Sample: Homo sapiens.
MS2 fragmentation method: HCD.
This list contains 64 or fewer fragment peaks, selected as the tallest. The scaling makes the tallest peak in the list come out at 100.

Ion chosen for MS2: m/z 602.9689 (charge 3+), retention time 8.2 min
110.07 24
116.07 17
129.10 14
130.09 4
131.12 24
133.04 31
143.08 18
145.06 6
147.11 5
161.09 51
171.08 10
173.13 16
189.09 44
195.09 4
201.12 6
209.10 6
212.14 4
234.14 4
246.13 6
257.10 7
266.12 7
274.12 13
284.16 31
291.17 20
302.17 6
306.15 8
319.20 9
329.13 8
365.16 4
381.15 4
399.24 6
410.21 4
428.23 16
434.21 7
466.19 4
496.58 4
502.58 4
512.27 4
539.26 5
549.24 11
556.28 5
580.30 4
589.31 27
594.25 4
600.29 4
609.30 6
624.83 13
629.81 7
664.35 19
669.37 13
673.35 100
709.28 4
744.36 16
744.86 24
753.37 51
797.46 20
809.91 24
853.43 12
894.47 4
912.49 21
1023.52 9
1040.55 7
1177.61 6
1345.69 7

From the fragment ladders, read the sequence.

Charge 3+ and m/z 602.9689 put the neutral mass of the precursor at 1805.885 Da.

y series from the C-terminal end, starting value H2O + H+ (19.018):
y1 147.11: +128.09 = K
y2 234.14: +87.03 = S
y3 291.17: +57.03 = G
y4 428.23: +137.06 = H
y5 556.28: +128.05 = Q
y6 669.37: +113.09 = L/I
y7 797.46: +128.09 = K
y8 912.49: +115.03 = D
y9 1040.55: +128.06 = Q
y10 1177.61: +137.06 = H
y12 1345.69: +168.08 = a mass that would fit A + P
Delta mass, final y ion to intact peptide (MH+): 461.20 = residues left unassigned

The b ladder begins at 1.007 (a proton) and is read from the N-terminus:
b2 189.09: +188.08 = a mass that would fit S + T
b3 302.17: +113.08 = L/I

From b 302.17, y 1345.69 and the neutral mass: 160.04 = C(+57.02)

So far the sequence reads {188.08}LC[Carbamidomethyl]{168.08}HQDKLQHGSK, with masses in place of the unread parts. L stands for leucine or isoleucine, which have the same mass.

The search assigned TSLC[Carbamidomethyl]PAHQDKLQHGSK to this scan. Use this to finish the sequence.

188.08: TS, 188.080 by calculation
168.08: PA, 168.090 by calculation
Its calculated mass is 1805.884 Da, and the precursor gives 1805.885.

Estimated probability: 99%
Fragment assignments: imm(H) (110.07), y1-H2O (129.10), y1-NH3 (130.09), imm(C(cam)) (133.04), internal-GS (145.06), y1 (147.11), a2 (161.09), b2-H2O (171.08), internal-SL-CO (173.13), b2 (189.09), internal-HG (195.09), internal-SL (201.12), internal-AH (209.10), y2 (234.14), internal-LC[Carbamidomethyl]-CO (246.13), internal-HQ (266.12), internal-LC[Carbamidomethyl] (274.12), b3-H2O (284.16), y3 (291.17), b3 (302.17), internal-PAH (306.15), internal-C[Carbamidomethyl]PA (329.13), internal-HQD (381.15), y7²⁺ (399.24), y4-H2O (410.21), y4 (428.23), internal-PAHQ (434.21), internal-C[Carbamidomethyl]PAH (466.19), y13³⁺ (502.58), y9-NH3²⁺ (512.27), y5-NH3 (539.26), internal-PAHQD (549.24), y5 (556.28), y10-H2O²⁺ (580.30), y10²⁺ (589.31), y11²⁺ (624.83), y12-H2O²⁺ (664.35), y6 (669.37), y12²⁺ (673.35), y13-H2O²⁺ (744.36), y13-NH3²⁺ (744.86), y13²⁺ (753.37), y7 (797.46), y14²⁺ (809.91), y15²⁺ (853.43), y8 (912.49), y9-NH3 (1023.52), y9 (1040.55), y10 (1177.61), y12 (1345.69)